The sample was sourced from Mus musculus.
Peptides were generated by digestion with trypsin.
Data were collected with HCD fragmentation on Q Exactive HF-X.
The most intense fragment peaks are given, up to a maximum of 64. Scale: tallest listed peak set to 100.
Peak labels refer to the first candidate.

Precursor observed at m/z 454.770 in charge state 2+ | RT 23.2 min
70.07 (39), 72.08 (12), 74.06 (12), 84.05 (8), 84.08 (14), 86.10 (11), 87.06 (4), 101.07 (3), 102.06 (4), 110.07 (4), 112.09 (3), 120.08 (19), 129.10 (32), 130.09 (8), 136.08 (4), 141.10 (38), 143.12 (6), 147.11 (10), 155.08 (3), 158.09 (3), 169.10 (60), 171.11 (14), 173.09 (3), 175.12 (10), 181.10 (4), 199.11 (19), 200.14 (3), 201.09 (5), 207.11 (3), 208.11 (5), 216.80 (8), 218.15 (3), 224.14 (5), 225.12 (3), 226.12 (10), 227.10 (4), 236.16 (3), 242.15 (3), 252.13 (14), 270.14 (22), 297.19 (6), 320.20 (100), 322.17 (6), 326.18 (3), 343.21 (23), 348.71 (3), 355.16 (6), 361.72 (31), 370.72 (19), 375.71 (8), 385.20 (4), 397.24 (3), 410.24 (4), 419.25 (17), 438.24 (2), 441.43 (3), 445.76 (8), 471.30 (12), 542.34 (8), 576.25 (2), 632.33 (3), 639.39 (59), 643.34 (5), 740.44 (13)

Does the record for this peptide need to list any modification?
No modifications to list.

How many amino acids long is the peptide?
A total of 9 residues.

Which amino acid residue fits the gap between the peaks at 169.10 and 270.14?
The gap amounts to 101.04; the matching residue is threonine (T) at residue mass 101.05.

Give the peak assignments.
175.12 -> y1, 343.21 -> y3, 471.30 -> y4, 236.16 -> y4++, 542.34 -> y5, 639.39 -> y6, 320.20 -> y6++, 740.44 -> y7, 370.72 -> y7++, 419.25 -> y8++, 169.10 -> b2, 270.14 -> b3, 438.24 -> b5, 158.09 -> y1-NH3, 326.18 -> y3-NH3, 361.72 -> y7-H2O++, 410.24 -> y8-H2O++, 252.13 -> b3-H2O, 141.10 -> a2, 242.15 -> a3, 445.76 -> p-H2O++, 171.11 -> int(PT-CO), 181.10 -> int(PT-H2O), 199.11 -> int(PT), 200.14 -> int(AK), 297.19 -> int(PAK), 70.07 -> P immonium, 74.06 -> T immonium, 84.08 -> K-NH3 immonium, 112.09 -> R-NH3 immonium

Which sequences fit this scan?
APTPAKPAR
Confidence: 99%
Competing matches: none in contention

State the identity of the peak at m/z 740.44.
m/z 740.44 corresponds to y7, i.e. the last 7 residues (TPAKPAR), charge 1+.